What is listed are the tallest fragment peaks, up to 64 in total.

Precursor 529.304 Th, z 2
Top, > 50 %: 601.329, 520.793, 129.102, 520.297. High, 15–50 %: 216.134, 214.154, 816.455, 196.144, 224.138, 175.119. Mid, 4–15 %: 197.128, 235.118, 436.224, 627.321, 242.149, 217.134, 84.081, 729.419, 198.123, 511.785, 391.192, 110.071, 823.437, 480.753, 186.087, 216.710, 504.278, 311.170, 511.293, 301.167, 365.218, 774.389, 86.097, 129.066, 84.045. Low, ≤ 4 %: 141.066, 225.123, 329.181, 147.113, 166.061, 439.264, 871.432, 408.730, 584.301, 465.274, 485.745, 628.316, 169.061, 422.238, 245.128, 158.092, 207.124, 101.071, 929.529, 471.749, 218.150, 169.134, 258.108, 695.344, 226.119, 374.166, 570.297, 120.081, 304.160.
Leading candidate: QLSKPLSER
ID confidence: 99%
Elemental formula: C45H80N14O15
Calculated mass: 1056.5928 Da
Matched intensity: 65%
Backbone bonds with an ion: 8 of 8
Source protein: Phosphofurin acidic cluster sorting protein 1 (Pacs1, Q8K212)
Location: 515-523
Organism: Mus musculus
Ion assignments: 84.045 -> Imm-E-H2O, 84.081 -> Imm-K-NH3, 86.097 -> Imm-L/I, 101.071 -> a1, 158.092 -> y1-NH3, 175.119 -> y1, 198.123 -> SK-H2O internal, 214.154 -> a2, 216.134 -> SK internal, 224.138 -> b2-H2O, 225.123 -> b2-NH3, 242.149 -> b2, 301.167 -> y5²⁺, 304.160 -> y2, 311.170 -> b3-H2O, 329.181 -> b3, 365.218 -> y6²⁺, 374.166 -> y3-NH3, 391.192 -> y3, 408.730 -> y7²⁺, 439.264 -> b4-H2O, 465.274 -> y8²⁺, 504.278 -> y4, 520.297 -> precursor-H2O²⁺, 520.793 -> precursor-NH3²⁺, 584.301 -> y5-NH3, 601.329 -> y5, 729.419 -> y6, 816.455 -> y7, 929.529 -> y8

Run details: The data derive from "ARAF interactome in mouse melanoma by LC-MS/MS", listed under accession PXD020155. Organism(s): Mus musculus. Sample conditions: strain: NRAS-mutated mouse melanoma cells; material: cultured melanoma cells; medium: HAM F-12 with 10% fetal bovine serum; extract: anti-ARAF immunoprecipitation, on-bead tryptic digest. Digest: trypsin. Instrument = Q Exactive HF-X; fragmentation = HCD.